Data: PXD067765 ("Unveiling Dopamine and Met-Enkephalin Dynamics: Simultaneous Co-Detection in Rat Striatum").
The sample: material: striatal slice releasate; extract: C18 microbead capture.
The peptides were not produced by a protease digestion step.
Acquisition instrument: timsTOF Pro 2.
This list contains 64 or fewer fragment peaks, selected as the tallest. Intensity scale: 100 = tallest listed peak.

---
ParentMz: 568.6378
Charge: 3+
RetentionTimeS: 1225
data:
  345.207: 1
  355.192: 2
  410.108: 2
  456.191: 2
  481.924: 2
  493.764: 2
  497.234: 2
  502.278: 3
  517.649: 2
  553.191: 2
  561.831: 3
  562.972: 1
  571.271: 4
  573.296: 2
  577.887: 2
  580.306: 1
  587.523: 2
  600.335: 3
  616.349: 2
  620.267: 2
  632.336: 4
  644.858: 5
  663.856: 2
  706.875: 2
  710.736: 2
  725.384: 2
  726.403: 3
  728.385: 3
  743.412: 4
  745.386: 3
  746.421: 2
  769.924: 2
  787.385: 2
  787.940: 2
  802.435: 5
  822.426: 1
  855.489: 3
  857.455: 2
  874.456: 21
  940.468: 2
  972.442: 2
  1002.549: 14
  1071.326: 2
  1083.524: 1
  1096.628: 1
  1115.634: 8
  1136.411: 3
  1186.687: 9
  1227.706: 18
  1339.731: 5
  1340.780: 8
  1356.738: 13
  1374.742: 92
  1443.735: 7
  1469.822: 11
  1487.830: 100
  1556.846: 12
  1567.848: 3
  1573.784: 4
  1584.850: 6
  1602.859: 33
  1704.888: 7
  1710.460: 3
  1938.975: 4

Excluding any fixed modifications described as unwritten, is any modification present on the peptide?
No modification to report.

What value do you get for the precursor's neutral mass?
1702.892 Da, found by subtracting 1.00728 from the m/z and multiplying the difference by 3.

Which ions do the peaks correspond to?
562.972 → p-NH3+++
571.271 → b6-H2O
632.336 → y5
728.385 → y6-NH3
769.924 → b14-H2O++
874.456 → y7
1002.549 → y8
1115.634 → y9
1186.687 → y10
1356.738 → y12-H2O
1374.742 → y12
1469.822 → y13-H2O
1487.830 → y13
1556.846 → b14
1584.850 → y14-H2O
1602.859 → y14

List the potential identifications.
TDISTALKEIRSQLE
Estimated confidence: 0.99

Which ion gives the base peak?
Ion y13 is the peak at m/z 1487.830: the last 13 residues (ISTALKEIRSQLE), charge 1+.

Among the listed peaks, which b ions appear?
b14.

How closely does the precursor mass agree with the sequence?
By calculation the m/z is 568.6440, which means an error of -10.9 ppm.

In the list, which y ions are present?
y5, y7, y8, y9, y10, y12, y13 and y14.